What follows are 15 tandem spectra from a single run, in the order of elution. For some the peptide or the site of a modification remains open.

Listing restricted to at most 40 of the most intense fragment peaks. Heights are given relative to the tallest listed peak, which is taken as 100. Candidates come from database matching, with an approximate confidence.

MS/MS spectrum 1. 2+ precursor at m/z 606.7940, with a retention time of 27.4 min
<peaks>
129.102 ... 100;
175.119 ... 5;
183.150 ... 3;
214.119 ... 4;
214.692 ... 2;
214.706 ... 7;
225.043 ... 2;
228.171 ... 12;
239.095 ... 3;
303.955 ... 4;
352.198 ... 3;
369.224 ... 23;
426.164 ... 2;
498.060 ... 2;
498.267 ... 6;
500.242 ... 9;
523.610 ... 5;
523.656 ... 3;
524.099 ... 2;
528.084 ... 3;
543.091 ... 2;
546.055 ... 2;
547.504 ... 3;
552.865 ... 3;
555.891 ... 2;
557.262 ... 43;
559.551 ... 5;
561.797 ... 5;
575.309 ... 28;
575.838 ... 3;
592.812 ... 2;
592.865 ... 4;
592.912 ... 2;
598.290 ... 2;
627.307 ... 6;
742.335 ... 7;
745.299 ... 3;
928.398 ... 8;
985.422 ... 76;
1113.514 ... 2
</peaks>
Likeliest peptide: VKGGEDEEPPR 99%
Assigned peaks: 175.119 is y1, 369.224 is y3, 498.267 is y4, 627.307 is y5, 742.335 is y6, 928.398 is y8, 985.422 is y9, 1113.514 is y10, 557.262 is y10^2, 228.171 is b2, 352.198 is y3-NH3

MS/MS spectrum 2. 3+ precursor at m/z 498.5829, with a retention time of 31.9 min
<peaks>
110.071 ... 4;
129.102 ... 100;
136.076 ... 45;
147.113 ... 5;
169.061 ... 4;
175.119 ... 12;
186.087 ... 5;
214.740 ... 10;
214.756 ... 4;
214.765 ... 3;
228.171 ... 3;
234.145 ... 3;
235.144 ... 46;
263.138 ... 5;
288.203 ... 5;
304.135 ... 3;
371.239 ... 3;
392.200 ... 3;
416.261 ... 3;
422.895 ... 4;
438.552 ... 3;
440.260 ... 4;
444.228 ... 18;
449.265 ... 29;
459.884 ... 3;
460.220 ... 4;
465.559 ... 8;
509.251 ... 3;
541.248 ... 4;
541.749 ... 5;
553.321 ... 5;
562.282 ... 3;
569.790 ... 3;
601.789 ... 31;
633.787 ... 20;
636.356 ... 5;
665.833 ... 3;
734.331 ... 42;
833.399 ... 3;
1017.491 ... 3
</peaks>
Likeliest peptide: VKGQSFM[Oxidation]M[Oxidation]HQIR 90%
Assigned peaks: 175.119 is y1, 288.203 is y2, 416.261 is y3, 553.321 is y4, 541.248 is y8^2, 633.787 is y10^2, 465.559 is y11^3, 228.171 is b2, 636.356 is y5-CH4SO, 1017.491 is y8-CH4SO, 509.251 is y8-CH4SO^2, 601.789 is y10-CH4SO^2, 110.071 is immonium H, 541.749 is y8^2+i

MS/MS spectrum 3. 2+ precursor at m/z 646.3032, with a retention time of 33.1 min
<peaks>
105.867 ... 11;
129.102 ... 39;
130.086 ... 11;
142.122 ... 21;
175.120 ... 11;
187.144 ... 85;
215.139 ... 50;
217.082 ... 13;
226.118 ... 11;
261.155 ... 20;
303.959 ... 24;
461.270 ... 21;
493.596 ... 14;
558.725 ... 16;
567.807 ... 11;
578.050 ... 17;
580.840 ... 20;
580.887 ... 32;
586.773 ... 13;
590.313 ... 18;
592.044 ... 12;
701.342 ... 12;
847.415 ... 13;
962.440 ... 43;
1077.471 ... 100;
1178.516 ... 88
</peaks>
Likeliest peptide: LTQVDAC[Carbamidomethyl]EEAR 80%
Assigned peaks: 175.120 is y1, 1077.471 is y9, 1178.516 is y10, 215.139 is b2, 187.144 is a2

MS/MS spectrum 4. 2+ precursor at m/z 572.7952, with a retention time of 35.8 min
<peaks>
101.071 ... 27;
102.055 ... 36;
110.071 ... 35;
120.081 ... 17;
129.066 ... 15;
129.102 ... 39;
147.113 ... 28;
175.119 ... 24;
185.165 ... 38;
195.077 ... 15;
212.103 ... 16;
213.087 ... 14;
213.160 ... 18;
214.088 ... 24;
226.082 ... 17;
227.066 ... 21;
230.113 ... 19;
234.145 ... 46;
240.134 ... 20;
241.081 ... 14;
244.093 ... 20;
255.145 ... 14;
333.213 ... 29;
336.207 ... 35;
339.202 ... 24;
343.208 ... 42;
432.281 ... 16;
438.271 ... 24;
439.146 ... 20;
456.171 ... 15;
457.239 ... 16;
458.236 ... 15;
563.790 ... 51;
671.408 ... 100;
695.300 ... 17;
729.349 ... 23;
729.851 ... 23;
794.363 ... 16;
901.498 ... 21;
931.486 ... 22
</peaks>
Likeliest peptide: QDTEPAAVVSK 99%
Assigned peaks: 147.113 is y1, 234.145 is y2, 333.213 is y3, 432.281 is y4, 671.408 is y7, 336.207 is y7^2, 901.498 is y9, 244.093 is b2, 129.102 is y1-H2O, 226.082 is b2-H2O, 227.066 is b2-NH3, 456.171 is b4-H2O, 695.300 is b7-H2O, 794.363 is b8-H2O, 101.071 is a1, 563.790 is p-H2O^2, 240.134 is internal-PAA, 339.202 is internal-PAAV, 438.271 is internal-PAAVV, 102.055 is immonium E

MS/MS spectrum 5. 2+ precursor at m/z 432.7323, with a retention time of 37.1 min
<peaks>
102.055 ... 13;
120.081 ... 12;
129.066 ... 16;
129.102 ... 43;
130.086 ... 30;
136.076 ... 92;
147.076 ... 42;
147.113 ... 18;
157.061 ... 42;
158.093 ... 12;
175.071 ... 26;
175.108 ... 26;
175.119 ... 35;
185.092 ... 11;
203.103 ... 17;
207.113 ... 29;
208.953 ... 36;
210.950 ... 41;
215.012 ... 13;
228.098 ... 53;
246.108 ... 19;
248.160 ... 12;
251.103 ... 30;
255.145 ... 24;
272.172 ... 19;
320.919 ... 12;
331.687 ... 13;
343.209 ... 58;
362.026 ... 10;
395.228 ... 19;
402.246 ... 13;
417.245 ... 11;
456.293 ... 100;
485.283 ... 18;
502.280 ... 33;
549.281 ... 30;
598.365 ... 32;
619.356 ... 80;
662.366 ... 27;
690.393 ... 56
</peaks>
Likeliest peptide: SSAYLAPR 99%
Assigned peaks: 175.119 is y1, 272.172 is y2, 343.209 is y3, 456.293 is y4, 619.356 is y5, 690.393 is y6, 175.071 is b2, 246.108 is b3, 158.093 is y1-NH3, 255.145 is y2-NH3, 157.061 is b2-H2O, 228.098 is b3-H2O, 147.076 is a2, 136.076 is immonium Y

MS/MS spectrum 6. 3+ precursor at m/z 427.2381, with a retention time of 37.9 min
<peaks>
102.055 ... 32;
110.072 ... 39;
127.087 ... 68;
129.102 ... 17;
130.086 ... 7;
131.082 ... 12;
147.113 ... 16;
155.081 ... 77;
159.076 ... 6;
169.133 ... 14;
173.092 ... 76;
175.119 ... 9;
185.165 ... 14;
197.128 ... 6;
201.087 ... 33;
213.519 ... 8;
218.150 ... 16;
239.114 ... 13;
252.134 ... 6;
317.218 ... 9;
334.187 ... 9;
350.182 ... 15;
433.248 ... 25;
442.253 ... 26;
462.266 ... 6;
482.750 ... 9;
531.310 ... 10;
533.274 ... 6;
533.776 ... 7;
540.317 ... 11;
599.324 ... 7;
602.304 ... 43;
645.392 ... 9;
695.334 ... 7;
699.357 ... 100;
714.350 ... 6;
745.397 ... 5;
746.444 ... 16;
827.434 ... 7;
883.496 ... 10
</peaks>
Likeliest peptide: AEPVHTAASVVAK 99%
Assigned peaks: 147.113 is y1, 218.150 is y2, 317.218 is y3, 645.392 is y7, 746.444 is y8, 883.496 is y9, 442.253 is y9^2, 540.317 is y11^2, 201.087 is b2, 129.102 is y1-H2O, 130.086 is y1-NH3, 433.248 is y9-H2O^2, 531.310 is y11-H2O^2, 173.092 is a2, 334.187 is internal-PVH, 102.055 is immonium E, 110.072 is immonium H

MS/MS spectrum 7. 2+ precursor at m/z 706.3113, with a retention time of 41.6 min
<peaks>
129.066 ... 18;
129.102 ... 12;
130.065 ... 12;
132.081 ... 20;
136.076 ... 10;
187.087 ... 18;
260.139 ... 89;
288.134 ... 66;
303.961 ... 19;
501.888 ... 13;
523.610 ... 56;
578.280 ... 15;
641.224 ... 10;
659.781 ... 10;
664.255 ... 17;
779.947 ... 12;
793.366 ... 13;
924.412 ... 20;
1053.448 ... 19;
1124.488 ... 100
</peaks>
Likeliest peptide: TWAEMSQTSNEK 90%
Assigned peaks: 578.280 is y5, 793.366 is y7, 924.412 is y8, 1053.448 is y9, 1124.488 is y10, 288.134 is b2, 129.102 is y1-H2O, 260.139 is a2

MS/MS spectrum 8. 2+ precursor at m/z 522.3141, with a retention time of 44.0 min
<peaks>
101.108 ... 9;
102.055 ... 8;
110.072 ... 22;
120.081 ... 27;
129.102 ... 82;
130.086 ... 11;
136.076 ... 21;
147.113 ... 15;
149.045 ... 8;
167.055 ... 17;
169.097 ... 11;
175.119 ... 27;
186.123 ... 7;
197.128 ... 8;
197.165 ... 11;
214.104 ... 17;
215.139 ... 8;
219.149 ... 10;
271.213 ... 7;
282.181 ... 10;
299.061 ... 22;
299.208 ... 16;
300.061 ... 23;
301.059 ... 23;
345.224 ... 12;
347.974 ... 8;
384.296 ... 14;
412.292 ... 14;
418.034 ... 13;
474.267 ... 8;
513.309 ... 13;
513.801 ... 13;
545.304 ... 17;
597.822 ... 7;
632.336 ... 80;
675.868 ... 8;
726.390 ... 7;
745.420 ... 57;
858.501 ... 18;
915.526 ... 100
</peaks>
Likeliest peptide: KGLLSAEVAR 99%
Assigned peaks: 175.119 is y1, 345.224 is y3, 474.267 is y4, 545.304 is y5, 632.336 is y6, 745.420 is y7, 858.501 is y8, 915.526 is y9, 186.123 is b2, 299.208 is b3, 412.292 is b4, 169.097 is b2-NH3, 282.181 is b3-NH3, 101.108 is a1, 271.213 is a3, 384.296 is a4, 513.309 is p-H2O^2, 513.801 is p-NH3^2, 102.055 is immonium E

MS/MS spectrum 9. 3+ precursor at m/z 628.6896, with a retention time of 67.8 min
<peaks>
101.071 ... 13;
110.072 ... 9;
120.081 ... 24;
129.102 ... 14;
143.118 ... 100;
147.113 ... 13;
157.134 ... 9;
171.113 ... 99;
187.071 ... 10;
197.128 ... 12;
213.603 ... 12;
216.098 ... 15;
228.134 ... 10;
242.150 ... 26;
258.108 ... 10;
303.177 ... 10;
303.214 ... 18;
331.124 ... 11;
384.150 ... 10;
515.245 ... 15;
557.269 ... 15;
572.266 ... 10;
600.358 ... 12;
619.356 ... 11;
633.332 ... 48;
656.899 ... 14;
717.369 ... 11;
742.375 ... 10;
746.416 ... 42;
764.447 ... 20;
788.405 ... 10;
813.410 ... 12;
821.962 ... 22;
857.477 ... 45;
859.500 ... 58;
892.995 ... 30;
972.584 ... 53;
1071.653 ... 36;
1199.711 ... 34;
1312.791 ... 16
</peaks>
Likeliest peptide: VAADSQLQVILITNDRK 99%
Assigned peaks: 147.113 is y1, 303.214 is y2, 633.332 is y5, 746.416 is y6, 859.500 is y7, 972.584 is y8, 1071.653 is y9, 1199.711 is y10, 600.358 is y10^2, 1312.791 is y11, 656.899 is y11^2, 764.447 is y13^2, 821.962 is y14^2, 857.477 is y15^2, 892.995 is y16^2, 171.113 is b2, 242.150 is b3, 572.266 is b6, 813.410 is b8, 129.102 is y1-H2O, 143.118 is a2, 187.071 is internal-AD, 216.098 is internal-SQ, 228.134 is internal-QV, 258.108 is internal-AAD, 331.124 is internal-DSQ, 101.071 is immonium Q

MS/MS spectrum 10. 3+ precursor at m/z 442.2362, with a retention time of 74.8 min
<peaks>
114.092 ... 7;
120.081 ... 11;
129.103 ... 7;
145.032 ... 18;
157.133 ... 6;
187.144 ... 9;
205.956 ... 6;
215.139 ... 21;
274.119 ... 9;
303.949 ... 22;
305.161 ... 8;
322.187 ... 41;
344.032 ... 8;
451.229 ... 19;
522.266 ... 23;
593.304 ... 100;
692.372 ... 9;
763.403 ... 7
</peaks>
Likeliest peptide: LTLSM[Oxidation]AVAAEFR 99%
Assigned peaks: 322.187 is y2, 451.229 is y3, 522.266 is y4, 593.304 is y5, 692.372 is y6, 763.403 is y7, 215.139 is b2, 305.161 is y2-NH3, 187.144 is a2, 120.081 is immonium F

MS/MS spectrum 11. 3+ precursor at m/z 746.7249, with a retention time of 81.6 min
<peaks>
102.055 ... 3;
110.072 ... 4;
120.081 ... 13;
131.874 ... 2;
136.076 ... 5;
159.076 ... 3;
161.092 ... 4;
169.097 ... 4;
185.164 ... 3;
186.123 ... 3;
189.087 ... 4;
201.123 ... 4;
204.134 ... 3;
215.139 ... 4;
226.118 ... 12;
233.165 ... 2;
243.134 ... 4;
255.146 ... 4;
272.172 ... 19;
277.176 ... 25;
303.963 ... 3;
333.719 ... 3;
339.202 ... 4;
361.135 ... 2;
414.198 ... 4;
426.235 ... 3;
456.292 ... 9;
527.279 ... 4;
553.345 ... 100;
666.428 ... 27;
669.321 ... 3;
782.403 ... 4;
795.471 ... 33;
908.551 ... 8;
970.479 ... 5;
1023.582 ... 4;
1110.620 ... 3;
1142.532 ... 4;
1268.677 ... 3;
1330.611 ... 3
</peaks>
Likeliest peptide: TSPQLSENLGTSDLELPAIPR 99%
Assigned peaks: 272.172 is y2, 456.292 is y4, 553.345 is y5, 277.176 is y5^2, 666.428 is y6, 333.719 is y6^2, 795.471 is y7, 908.551 is y8, 1023.582 is y9, 1110.620 is y10, 1268.677 is y12, 189.087 is b2, 414.198 is b4, 527.279 is b5, 970.479 is b9, 1330.611 is b13, 255.146 is y2-NH3, 161.092 is a2, 159.076 is internal-GT, 169.097 is internal-PA, 201.123 is internal-LS, 215.139 is internal-LE-CO, 226.118 is internal-PQ, 243.134 is internal-LE, 339.202 is internal-PQL, 361.135 is internal-GTSD, 426.235 is internal-SPQL, 669.321 is internal-PQLSEN, 102.055 is immonium E

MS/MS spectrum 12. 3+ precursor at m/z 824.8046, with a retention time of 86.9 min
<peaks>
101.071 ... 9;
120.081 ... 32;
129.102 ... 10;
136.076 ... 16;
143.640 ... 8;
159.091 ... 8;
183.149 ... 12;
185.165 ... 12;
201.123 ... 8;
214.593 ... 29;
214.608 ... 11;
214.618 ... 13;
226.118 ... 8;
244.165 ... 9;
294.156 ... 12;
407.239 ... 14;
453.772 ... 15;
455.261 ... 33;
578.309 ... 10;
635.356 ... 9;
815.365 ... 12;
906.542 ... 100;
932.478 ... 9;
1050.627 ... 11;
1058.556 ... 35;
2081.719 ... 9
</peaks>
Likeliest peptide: GHVLPISPAGEPLAQVPQLLPNPK 90%
Assigned peaks: 244.165 is y2, 455.261 is y4, 906.542 is y8, 453.772 is y8^2, 294.156 is b3, 407.239 is b4, 1058.556 is b11, 578.309 is b12^2, 129.102 is y1-H2O, 201.123 is internal-IS, 226.118 is internal-PQ, 101.071 is immonium Q

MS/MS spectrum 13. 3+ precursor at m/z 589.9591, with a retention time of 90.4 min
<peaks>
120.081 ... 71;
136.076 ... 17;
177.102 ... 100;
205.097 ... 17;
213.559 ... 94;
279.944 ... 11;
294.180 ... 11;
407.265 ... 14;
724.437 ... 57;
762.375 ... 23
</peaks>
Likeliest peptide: ELTM[Oxidation]ASLPFPFDVER 60%
Assigned peaks: 762.375 is b7, 120.081 is immonium F

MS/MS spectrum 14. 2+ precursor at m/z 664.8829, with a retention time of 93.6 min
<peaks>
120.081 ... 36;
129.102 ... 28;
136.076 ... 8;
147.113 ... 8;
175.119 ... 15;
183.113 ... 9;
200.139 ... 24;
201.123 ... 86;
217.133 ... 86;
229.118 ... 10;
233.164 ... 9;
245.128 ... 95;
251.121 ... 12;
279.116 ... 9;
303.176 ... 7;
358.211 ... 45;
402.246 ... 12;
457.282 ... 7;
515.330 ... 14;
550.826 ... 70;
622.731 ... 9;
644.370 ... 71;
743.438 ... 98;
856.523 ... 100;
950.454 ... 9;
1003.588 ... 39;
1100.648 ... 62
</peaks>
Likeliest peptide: EVPFLVELVQR 99%
Assigned peaks: 175.119 is y1, 303.176 is y2, 402.246 is y3, 515.330 is y4, 644.370 is y5, 743.438 is y6, 856.523 is y7, 1003.588 is y8, 1100.648 is y9, 550.826 is y9^2, 229.118 is b2, 201.123 is a2, 217.133 is internal-PF-CO, 245.128 is internal-PF, 358.211 is internal-PFL, 457.282 is internal-VPFL, 120.081 is immonium F

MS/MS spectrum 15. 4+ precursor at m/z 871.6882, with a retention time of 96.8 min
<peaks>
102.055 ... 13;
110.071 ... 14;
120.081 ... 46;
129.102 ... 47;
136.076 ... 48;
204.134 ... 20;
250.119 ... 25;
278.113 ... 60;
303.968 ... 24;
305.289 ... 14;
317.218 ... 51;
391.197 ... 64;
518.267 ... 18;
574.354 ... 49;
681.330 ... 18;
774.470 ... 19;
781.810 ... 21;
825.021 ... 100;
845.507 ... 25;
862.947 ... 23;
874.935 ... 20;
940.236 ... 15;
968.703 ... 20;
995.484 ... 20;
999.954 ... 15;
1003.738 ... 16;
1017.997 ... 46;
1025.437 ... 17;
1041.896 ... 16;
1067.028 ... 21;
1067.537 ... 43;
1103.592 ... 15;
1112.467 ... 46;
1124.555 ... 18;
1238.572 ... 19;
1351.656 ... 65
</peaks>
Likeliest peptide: GKNEDIDRVPFLNSYIDGVTM[Oxidation]EEATVSGILGK 90%
Assigned peaks: 204.134 is y2, 317.218 is y3, 574.354 is y6, 774.470 is y8, 845.507 is y9, 1103.592 is y11, 1124.555 is b10, 874.935 is b15^2, 1067.028 is b19^2, 129.102 is y1-H2O, 102.055 is immonium E, 120.081 is immonium F, 136.076 is immonium Y, 1067.537 is b19^2+i

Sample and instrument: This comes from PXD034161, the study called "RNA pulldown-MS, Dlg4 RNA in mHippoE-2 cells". Source organism: Mus musculus. The study seeks RNA-binding proteins that prefer m6A-modified RNA, using a biotinylated RNA bait from a known m6A site in the Dlg4 (PSD-95) mRNA 3'-UTR. Lysates of a mouse hippocampal cell line were pulled down with m6A-RNA, unmodified A-RNA or no RNA, and the eluates were compared by proteomics. Recorded for this sample: strain: mHippoE-2; material: hippocampal cell line lysate; extract: RNA pulldown, streptavidin-agarose, biotin elution. The digest was prepared with trypsin. Source instrument: Q Exactive HF.